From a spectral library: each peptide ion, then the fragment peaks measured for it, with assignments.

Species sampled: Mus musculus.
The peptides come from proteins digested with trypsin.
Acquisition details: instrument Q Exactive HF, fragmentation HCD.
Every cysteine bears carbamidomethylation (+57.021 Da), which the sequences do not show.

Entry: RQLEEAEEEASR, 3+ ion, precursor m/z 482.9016
110.072; 1597 | 112.087; 698 R-NH3 immonium | 115.087; 479 | 116.071; 635 | 120.081; 3538 |
129.066; 688 | 129.103; 3159 | 130.050; 1753 | 130.087; 1414 | 136.076; 640 |
147.113; 1418 | 155.082; 1598 | 157.109; 1317 y1-H2O | 158.093; 2073 y1-NH3 | 159.077; 479 internal-AS |
173.092; 1312 internal-EA-CO | 173.129; 553 | 175.119; 5679 y1 | 183.077; 643 internal-EA-H2O | 195.077; 784 |
197.129; 529 | 201.087; 1431 internal-EA | 213.087; 1158 | 215.139; 525 | 223.156; 527 |
226.119; 523 | 240.146; 511 | 241.082; 3584 internal-EE-H2O | 241.133; 735 | 245.125; 1451 y2-NH3 |
251.151; 688 | 259.093; 1328 internal-EE | 262.151; 2908 y2 | 268.141; 628 b2-NH3 | 285.167; 2137 b2 |
312.119; 555 | 316.162; 757 y3-NH3 | 333.189; 5791 y3 | 368.208; 1400 | 370.256; 2335 a3 |
383.215; 656 | 398.252; 3713 b3 | 444.221; 1361 y4-H2O | 462.231; 6274 y4 | 499.300; 1547 a4 |
500.255; 527 | 510.267; 594 b4-NH3 | 527.295; 6299 b4 | 573.264; 1710 y5-H2O | 591.275; 7119 y5 |
611.316; 526 | 628.343; 3530 a5 | 656.338; 10000 b5 | 667.284; 597 | 684.294; 860 |
699.380; 2148 a6 | 702.307; 1544 y6-H2O | 720.318; 2856 y6 | 727.375; 3806 b6 | 790.410; 516 |
791.353; 1186 y7 | 817.444; 704 | 828.423; 1393 a7 | 856.418; 1899 b7
Est. probability: 99%

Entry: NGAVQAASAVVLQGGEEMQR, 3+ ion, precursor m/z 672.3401
110.072; 1479 | 120.081; 9380 | 124.087; 716 | 129.103; 8545 | 130.065; 703 |
130.087; 2098 | 136.076; 1803 | 147.113; 2712 | 148.076; 4175 | 155.082; 884 |
159.092; 1675 | 172.072; 1335 b2 | 173.129; 1271 | 175.119; 2695 y1 | 183.149; 772 |
185.165; 992 | 191.118; 1853 | 193.098; 10000 | 212.103; 807 | 219.113; 1144 |
219.150; 1085 | 226.119; 1616 | 226.155; 809 | 240.134; 908 internal-SAV-H2O | 242.150; 915 |
243.109; 2383 b3 | 244.130; 1702 | 244.166; 1774 | 258.145; 1498 internal-SAV | 276.156; 833 |
301.188; 2605 | 303.304; 690 | 327.130; 744 | 392.106; 761 | 407.197; 887 |
430.229; 1550 | 434.218; 1085 y3 | 527.248; 1400 | 548.285; 924 | 563.262; 1287 y4 |
576.272; 707 | 600.337; 1046 | 630.283; 1483 | 656.261; 1121 | 661.367; 867 |
674.317; 2634 | 681.335; 971 b8-H2O | 749.325; 892 y6 | 752.371; 796 b9-H2O | 760.437; 1018 |
770.379; 1031 b9 | 773.384; 707 y15²⁺ | 806.348; 5151 y7 | 823.330; 834 | 869.444; 998 b10 |
870.445; 1100 b10 isotope | 907.435; 1077 | 917.377; 1675 y8-NH3 | 934.407; 1989 y8 | 978.473; 2534 |
1038.419; 876 | 1047.492; 1032 y9 | 1107.514; 1310 | 1146.560; 899 y10
Est. probability: 99%